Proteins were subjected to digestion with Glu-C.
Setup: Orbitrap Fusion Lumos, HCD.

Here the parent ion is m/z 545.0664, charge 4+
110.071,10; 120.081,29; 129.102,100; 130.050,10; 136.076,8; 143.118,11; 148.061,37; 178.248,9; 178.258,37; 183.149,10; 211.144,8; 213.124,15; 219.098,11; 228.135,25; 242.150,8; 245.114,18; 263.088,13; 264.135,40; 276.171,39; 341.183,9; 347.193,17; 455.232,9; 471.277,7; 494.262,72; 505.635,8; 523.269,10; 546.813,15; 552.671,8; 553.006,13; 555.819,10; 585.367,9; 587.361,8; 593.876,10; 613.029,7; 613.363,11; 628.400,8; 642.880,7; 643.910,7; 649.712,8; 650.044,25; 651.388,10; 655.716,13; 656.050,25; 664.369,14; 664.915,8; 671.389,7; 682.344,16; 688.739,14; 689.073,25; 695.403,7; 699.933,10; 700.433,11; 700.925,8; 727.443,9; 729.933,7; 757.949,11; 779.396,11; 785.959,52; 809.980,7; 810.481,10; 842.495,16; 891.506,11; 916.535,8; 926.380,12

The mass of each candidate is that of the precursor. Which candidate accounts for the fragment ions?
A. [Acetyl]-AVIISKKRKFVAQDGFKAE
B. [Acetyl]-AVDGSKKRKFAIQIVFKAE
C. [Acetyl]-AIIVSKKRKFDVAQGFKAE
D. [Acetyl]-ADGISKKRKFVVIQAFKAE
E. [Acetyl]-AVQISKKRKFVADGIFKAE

E, which is [Acetyl]-AVQISKKRKFVADGIFKAE. Totals of matched b and y ions: 8 for A, 8 for B, 7 for C, 6 for D and 14 for E.

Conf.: 0.99
Explained peaks:
imm(F): 120.081
y1-H2O: 130.050
y1: 148.061
b2: 213.124
y2: 219.098
b3: 341.183
y3: 347.193
y4: 494.262
y16^3+: 613.029
y16^3+ isotope: 613.363
b6-H2O: 651.388
y17^3+: 655.716
y17^3+ isotope: 656.050
y6: 664.369
y18^3+: 688.739
y18^3+ isotope: 689.073
b12^2+: 699.933
b12^2+ isotope: 700.433
y7: 779.396
b14^2+: 785.959
y14-H2O^2+: 809.980
y14-H2O^2+ isotope: 810.481
b15^2+: 842.495